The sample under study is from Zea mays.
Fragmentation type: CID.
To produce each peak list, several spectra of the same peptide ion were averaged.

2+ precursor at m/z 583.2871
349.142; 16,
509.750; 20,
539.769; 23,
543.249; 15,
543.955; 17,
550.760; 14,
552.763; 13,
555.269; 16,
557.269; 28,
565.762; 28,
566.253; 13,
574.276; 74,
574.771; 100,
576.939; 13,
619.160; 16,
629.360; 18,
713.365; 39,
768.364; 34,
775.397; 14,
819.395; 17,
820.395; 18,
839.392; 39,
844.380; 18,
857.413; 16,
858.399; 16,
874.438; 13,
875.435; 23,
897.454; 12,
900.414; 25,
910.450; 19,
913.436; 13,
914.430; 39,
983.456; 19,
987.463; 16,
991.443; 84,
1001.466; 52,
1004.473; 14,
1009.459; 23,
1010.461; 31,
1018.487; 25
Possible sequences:
  PAPM(ox)VAAYSSR (weak)
Assigned peaks:
y8	900.414
b10	991.443
y5-NH3	566.253
precursor-H2O++	574.276
precursor-NH3++	574.771